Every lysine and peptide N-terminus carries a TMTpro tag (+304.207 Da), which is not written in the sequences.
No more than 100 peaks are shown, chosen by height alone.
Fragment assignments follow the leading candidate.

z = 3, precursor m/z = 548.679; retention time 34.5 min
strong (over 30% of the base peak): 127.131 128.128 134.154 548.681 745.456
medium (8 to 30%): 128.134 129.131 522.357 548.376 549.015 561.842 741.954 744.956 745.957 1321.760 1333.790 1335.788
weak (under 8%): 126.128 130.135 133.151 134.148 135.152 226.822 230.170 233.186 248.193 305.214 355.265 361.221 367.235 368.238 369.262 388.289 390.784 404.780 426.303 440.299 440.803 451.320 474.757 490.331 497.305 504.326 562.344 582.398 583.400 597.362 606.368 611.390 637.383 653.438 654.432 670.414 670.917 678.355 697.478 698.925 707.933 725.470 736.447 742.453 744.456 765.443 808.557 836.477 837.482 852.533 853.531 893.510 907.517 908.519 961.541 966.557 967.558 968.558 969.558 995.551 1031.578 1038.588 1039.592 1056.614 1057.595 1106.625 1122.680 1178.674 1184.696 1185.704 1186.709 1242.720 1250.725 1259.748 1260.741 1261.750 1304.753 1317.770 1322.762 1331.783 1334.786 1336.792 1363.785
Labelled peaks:
* 451.320 = y1
* 522.357 = y2
* 637.383 = y3
* 765.443 = y4
* 836.477 = y5
* 907.517 = y6
* 369.262 = b1^2
* 808.557 = b2
* 404.780 = b2^2
* 440.299 = b3^2
* 504.326 = b4^2
* 1122.680 = b5
* 561.842 = b5^2
* 597.362 = b6^2
* 548.681 = parent^3
* 305.214 = tag ion
* 126.128 = reporter ion
* 127.131 = reporter ion
* 128.128 = reporter ion
* 128.134 = reporter ion
* 129.131 = reporter ion
* 130.135 = reporter ion
* 133.151 = reporter ion
* 134.148 = reporter ion
* 134.154 = reporter ion
* 135.152 = reporter ion
* 440.803 = b3^2 iso1
* 549.015 = parent^3 iso1
* 562.344 = b5^2 iso1
* 837.482 = y5 iso1
* 908.519 = y6 iso1
Proposed peptide: KAAQDAK [99%]
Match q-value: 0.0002
Order not fixed by the main ion series: none

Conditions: Proteolytic enzyme: trypsin. Spectra from Orbitrap Fusion Lumos.